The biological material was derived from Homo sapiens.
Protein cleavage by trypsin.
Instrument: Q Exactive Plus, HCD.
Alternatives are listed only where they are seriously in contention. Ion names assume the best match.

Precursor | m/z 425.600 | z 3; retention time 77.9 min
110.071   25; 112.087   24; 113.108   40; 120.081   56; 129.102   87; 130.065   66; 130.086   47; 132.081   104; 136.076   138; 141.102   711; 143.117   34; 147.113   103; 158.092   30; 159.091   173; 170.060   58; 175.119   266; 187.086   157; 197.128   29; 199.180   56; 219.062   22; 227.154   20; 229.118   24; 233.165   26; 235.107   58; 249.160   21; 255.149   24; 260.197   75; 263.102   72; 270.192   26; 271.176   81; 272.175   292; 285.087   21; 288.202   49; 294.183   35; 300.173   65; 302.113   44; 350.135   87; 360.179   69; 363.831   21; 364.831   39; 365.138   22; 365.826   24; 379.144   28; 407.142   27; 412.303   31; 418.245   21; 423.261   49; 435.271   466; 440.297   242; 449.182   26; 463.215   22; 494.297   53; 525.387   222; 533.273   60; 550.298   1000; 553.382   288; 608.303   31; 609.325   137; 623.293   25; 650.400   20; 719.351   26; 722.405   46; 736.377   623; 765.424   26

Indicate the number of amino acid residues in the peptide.
Peptide length = 11 residues.

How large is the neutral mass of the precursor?
The calculation (m/z − 1.00728) × 3 returns 1273.778 Da.

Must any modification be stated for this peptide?
No, none to report.

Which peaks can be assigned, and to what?
y1 at 147.113, y2 at 260.197, y3 at 423.261, y4 at 494.297, y5 at 609.325, y6 at 722.405, y7++ at 418.245, b2 at 270.192, b4 at 440.297, b5 at 553.382, y1-H2O at 129.102, y1-NH3 at 130.086, a4 at 412.303, a5 at 525.387, imm R-NH3 at 112.087, imm Y at 136.076

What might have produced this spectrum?
* RILGLLDAYLK - almost certain

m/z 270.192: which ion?
For m/z 270.192, the assignment is b2: the first 2 residues (RI), charge 1+.

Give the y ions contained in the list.
y1, y2, y3, y4, y5, y6 and y7.